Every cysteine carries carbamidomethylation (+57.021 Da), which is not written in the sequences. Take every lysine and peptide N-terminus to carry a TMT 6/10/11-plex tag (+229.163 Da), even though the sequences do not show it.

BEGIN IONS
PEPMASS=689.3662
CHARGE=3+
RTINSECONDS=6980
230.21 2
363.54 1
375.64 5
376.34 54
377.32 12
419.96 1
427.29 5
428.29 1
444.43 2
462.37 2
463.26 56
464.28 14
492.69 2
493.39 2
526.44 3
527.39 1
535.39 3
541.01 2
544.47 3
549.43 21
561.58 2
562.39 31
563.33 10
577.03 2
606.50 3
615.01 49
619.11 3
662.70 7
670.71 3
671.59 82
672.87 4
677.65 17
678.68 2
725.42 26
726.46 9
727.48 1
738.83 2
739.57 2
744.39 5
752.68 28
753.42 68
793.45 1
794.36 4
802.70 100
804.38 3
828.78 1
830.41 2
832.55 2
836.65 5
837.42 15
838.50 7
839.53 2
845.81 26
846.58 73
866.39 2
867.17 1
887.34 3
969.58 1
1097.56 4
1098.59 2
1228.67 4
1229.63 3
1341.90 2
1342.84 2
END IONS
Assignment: NCDPNGPLMLYVSK
How sure: firm, 99%
Elemental formula: C85[13C]8H150N20[15N]2O26S2
Mass error: +1.2 ppm
Observed mass: 2065.077 Da
Marked peaks: 376.34 is y1 | 463.26 is y2 | 562.39 is y3 | 725.42 is y4 | 969.58 is y6 | 830.41 is b5 | 887.34 is b6 | 492.69 is b7 2+ | 1097.56 is b8 | 549.43 is b8 2+ | 1228.67 is b9 | 615.01 is b9 2+ | 671.59 is b10 2+ | 752.68 is b11 2+ | 802.70 is b12 2+ | 845.81 is b13 2+ | 377.32 is y1 M+1 | 464.28 is y2 M+1 | 563.33 is y3 M+1 | 726.46 is y4 M+1 | 1098.59 is b8 M+1 | 1229.63 is b9 M+1

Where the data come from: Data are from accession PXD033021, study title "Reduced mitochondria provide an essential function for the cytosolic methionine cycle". Sample origin: Paratrimastix pyriformis. Sample conditions: material: cells; tmt channels: differential centrifugation subcellular fractions (LOPIT). Protease used: trypsin. Instrument: Orbitrap Fusion (fragmentation by CID). Low-resolution MS/MS; allow 0.5 m/z on fragment masses.